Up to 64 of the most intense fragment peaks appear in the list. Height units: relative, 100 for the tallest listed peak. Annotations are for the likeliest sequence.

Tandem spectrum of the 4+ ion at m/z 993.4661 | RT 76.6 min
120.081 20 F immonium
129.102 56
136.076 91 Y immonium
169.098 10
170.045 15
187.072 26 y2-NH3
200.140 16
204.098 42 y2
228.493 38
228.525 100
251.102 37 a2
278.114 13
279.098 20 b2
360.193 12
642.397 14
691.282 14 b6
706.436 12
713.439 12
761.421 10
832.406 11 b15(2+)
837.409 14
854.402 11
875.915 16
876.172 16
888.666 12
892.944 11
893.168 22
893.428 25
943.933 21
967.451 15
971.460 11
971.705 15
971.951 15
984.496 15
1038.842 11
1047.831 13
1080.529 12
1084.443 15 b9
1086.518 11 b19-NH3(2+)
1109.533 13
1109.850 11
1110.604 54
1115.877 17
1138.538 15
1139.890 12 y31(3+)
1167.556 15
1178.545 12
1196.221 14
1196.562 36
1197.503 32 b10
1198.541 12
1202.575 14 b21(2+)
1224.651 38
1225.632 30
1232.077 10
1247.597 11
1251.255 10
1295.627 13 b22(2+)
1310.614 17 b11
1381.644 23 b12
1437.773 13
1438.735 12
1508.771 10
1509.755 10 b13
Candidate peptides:
1. DYFGAHTYELLAKPGQFIHTNWTGH(cam)GGTVSSSSYNA (doubtful, 20%)
2. DYFGAHTYELLAKPGQFIH(cam)TNWTGHGGTVSSSSYNA (doubtful, 10%)
3. DYFGAHTYELLAK(cam)PGQFIHTNWTGHGGTVSSSSYNA (doubtful, 5%)

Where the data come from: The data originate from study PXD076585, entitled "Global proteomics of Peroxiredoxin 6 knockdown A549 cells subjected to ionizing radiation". The sample was obtained from Homo sapiens. Experimental condition: strain: A549; material: cells. Cleavage enzyme: trypsin. The mass spectrometer used was Orbitrap Exploris 480, with HCD as the fragmentation method.